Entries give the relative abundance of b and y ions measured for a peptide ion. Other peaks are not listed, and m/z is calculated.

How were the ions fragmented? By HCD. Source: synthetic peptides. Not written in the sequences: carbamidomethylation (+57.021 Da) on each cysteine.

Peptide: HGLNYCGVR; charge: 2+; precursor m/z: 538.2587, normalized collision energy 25
175.12	9	y1
195.09	40	b2
308.17	13	b3
331.21	3	y3
422.21	6	b4
491.24	6	y4
585.28	4	b5
654.30	10	y5
745.31	2	b6
768.35	28	y6
802.33	3	b7
881.43	40	y7
901.40	7	b8
938.45	100	y8

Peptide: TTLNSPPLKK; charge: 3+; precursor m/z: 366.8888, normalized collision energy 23
147.11	12	y1
203.10	42	b2
243.18	1	y4 2+
275.21	13	y2
291.70	22	y5 2+
335.22	12	y6 2+
388.29	9	y3
392.24	33	y7 2+
430.23	5	b4
448.78	100	y8 2+
485.34	78	y4
499.31	52	y9 2+
517.26	10	b5
582.40	68	y5
669.43	57	y6
783.47	49	y7

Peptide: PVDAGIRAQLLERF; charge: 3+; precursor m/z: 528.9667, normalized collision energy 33
166.09	1	y1
197.13	8	b2
312.16	5	b3
322.19	2	y2
573.34	1	y9 2+
601.85	9	y10 2+
637.37	36	y11 2+
677.40	1	y5
694.89	100	y12 2+
744.42	44	y13 2+
876.49	1	y7

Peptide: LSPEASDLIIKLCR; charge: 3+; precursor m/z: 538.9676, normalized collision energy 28
201.12	20	b2
345.21	3	y5 2+
448.23	10	y3
458.29	10	y7 2+
559.32	7	y9 2+
576.33	13	y4
594.84	37	y10 2+
659.36	30	y11 2+
689.41	13	y5
707.89	100	y12 2+
751.41	13	y13 2+
802.50	3	y6

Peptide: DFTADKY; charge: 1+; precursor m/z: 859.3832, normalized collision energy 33
263.10	88	b2
310.18	100	y2
364.15	79	b3
425.20	54	y3
435.19	15	b4
496.24	34	y4
550.21	17	b5
597.29	34	y5
678.31	4	b6
744.36	17	y6

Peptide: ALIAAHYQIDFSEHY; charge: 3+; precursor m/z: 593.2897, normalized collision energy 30
182.08	11	y1
185.13	59	b2
298.21	9	b3
319.14	30	y2
341.65	1	y5 2+
369.25	1	b4
448.18	4	y3
535.21	11	y4
577.35	1	b6
669.79	30	y10 2+
682.28	16	y5
705.31	20	y11 2+
740.41	2	b7
740.83	63	y12 2+
797.37	100	y13 2+
853.91	4	y14 2+
868.47	6	b8
910.39	9	y7
1038.45	8	y8
1096.58	1	b10
1201.52	15	y9
1338.57	1	y10

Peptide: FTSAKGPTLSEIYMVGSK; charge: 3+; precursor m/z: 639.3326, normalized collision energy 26
147.11	3	y1
234.14	4	y2
249.12	32	b2
291.17	16	y3
342.67	4	y6 2+
390.23	14	y4
395.71	3	b8 2+
399.21	8	y7 2+
407.19	2	b4
452.25	5	b9 2+
495.77	5	b10 2+
507.25	6	y9 2+
521.28	25	y5
535.29	3	b5
560.29	12	b11 2+
592.31	2	b6
616.83	5	b12 2+
684.34	83	y6
689.36	2	b7
698.36	2	b13 2+
755.40	9	y14 2+
763.88	1	b14 2+
790.41	17	b8
790.92	7	y15 2+
797.42	48	y7
834.44	100	y16 2+
884.96	30	y17 2+
903.49	16	b9
926.47	25	y8
990.53	5	b10
1013.50	35	y9
1119.57	21	b11
1126.58	3	y10
1232.65	3	b12
1324.68	2	y12
1381.70	6	y13

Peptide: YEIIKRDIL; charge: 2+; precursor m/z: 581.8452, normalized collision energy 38
132.10	7	y1
293.11	93	b2
379.25	7	y6 2+
406.20	8	b3
435.79	5	y7 2+
459.76	5	b7 2+
500.31	6	y8 2+
516.31	17	y4
644.41	70	y5
757.49	100	y6
870.58	78	y7
918.50	8	b7
999.62	33	y8

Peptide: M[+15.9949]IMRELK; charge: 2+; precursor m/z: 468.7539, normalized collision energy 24
147.11	51	y1
260.20	96	y2
261.13	15	b2
339.16	15	b5 2+
389.24	2	y3
392.17	3	b3
395.24	2	y6 2+
395.70	5	b6 2+
545.34	9	y4
548.27	4	b4
676.38	50	y5
677.31	100	b5
789.47	7	y6
790.40	67	b6

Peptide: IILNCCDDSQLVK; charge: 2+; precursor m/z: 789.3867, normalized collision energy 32
147.11	25	y1
227.18	100	b2
246.18	18	y2
340.26	8	b3
359.27	12	y3
454.30	6	b4
487.32	7	y4
562.74	25	y9 2+
574.36	27	y5
614.33	2	b5
619.76	13	y10 2+
676.30	6	y11 2+
689.38	19	y6
732.84	2	y12 2+
804.41	27	y7
964.44	51	y8
1124.47	50	y9
1219.51	2	b10
1238.51	66	y10
1351.60	61	y11
1464.68	2	y12

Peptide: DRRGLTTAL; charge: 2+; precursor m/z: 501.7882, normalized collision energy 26
132.10	4	y1
203.14	5	y2
304.19	1	y3
350.20	3	b6 2+
400.72	3	b7 2+
405.23	1	y4
428.24	3	b3
436.24	9	b8 2+
444.27	100	y8 2+
731.44	2	y7

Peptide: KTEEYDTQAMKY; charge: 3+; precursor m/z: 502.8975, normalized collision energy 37
182.08	42	y1
230.15	11	b2
310.18	100	y2
359.19	14	b3
434.19	6	b7 2+
441.22	33	y3
488.24	56	b4
512.25	47	y4
640.31	11	y5
651.30	36	b5
741.36	6	y6
766.33	69	b6
867.37	8	b7

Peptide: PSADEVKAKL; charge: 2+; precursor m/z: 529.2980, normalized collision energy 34
132.10	6	y1
185.09	69	b2
256.13	17	b3
260.20	54	y2
331.23	22	y3
371.16	27	b4
437.26	22	y8 2+
459.33	40	y4
463.75	76	b9 2+
480.77	21	y9 2+
500.20	20	b5
558.40	24	y5
599.27	20	b6
687.44	22	y6
727.36	13	b7
802.47	28	y7
873.50	67	y8
960.54	100	y9